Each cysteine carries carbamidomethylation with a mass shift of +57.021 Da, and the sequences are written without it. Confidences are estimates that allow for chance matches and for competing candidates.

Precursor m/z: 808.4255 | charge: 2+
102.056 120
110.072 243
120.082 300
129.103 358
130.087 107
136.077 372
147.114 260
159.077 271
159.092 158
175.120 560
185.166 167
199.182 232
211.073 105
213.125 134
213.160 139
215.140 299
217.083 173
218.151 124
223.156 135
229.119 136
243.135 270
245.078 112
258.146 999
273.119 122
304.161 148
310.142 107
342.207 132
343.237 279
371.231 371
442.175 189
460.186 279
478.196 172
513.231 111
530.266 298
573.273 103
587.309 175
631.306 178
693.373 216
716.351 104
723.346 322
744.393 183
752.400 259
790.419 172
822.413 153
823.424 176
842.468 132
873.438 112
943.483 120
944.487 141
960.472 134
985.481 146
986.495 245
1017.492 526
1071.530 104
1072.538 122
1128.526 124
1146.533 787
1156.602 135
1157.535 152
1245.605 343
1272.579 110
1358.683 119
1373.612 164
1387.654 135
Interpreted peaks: b3+ = 258.15, y10+ = 1146.53, y1+ = 175.12, y9+ = 1017.49, b4+ = 371.23, y11+ = 1245.61, a4+ = 343.24, b2+ = 159.08, y6+ = 744.39, y5+ = 631.31, y2+ = 304.16, y8+ = 960.47, int LVE = 342.21, y10-H2O+ = 1128.53, immonium E = 102.06, y12+ = 1358.68, y7+ = 873.44, y4-NH3+ = 513.23
Sequence: TGVLVEGSELTPEER (highly likely, 90%)
Chemical formula: C68H114N18O27
Matched intensity: 40%
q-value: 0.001
Precursor neutral mass: 1614.836 Da
Residues whose order the peaks leave open: T1-G2, T11-E13

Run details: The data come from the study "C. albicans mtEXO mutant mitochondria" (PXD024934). The biological source of the sample is Candida albicans. The sample: material: isolated mitochondria; extract: FASP trypsin digest. Peptides were produced with trypsin as the protease. Run on LTQ Orbitrap Elite, fragmented with HCD.